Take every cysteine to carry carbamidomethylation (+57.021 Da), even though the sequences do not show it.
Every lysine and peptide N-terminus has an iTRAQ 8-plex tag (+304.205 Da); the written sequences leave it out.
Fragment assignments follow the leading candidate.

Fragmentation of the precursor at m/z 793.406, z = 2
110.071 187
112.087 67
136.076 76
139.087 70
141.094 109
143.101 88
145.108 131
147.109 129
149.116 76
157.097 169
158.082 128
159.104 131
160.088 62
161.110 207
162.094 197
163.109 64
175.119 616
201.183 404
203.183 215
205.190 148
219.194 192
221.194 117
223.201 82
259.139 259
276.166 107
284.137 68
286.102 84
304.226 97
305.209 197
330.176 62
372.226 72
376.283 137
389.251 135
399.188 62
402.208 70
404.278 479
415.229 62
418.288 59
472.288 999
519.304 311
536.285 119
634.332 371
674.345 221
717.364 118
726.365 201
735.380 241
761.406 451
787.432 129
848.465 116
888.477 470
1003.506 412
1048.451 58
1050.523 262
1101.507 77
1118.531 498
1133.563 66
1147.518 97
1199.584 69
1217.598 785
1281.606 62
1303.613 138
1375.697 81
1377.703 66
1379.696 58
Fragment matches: 175.12 -> y(1) +R, 276.17 -> y(2) +T, 389.25 -> y(3) +L, 536.29 -> y(4) +M(+15.99), 404.28 -> b(1) +V, 519.30 -> b(2) +N(+0.98), 634.33 -> b(3) +D, 735.38 -> b(4) +T, 848.47 -> b(5) +I, 1050.52 -> b(7) +SD, 259.14 -> y(2)-NH3, 372.23 -> y(3)-NH3, 472.29 -> y(4)-CH4SO, 674.35 -> y(6)-CH4SO, 787.43 -> y(7)-CH4SO, 888.48 -> y(8)-CH4SO, 1003.51 -> y(9)-CH4SO, 1118.53 -> y(10)-CH4SO, 717.36 -> b(4)-H2O, 1133.56 -> b(8)-CH4SO, 376.28 -> a(1), 761.41 -> precursor-CH4SO²⁺, 112.09 -> R-NH3 immonium
Peptide: VN(+0.98)DTISDM(+15.99)LTR
Reliability: high, 99%
PTMs: deamidation on N2 and oxidation on M8
Formula: C58[13C]7H112N17[15N]O25S
Calculated mass: 1584.7972 Da
Share of listed intensity explained: 55%
Protein: Small ribosomal subunit protein uS8c (rps8, A0T0J2)
Protein positions: 2-12
Precursor neutral mass: 1584.797 Da
Residues whose order the peaks leave open: S6-D7

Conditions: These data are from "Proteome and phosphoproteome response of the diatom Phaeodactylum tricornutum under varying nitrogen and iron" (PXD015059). Species sampled: Phaeodactylum tricornutum. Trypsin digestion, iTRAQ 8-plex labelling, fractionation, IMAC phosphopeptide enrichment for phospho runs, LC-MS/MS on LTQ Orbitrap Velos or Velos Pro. Conditions of this sample: material: cells. Proteins were proteolysed with trypsin. The peptides were measured on LTQ Orbitrap Velos.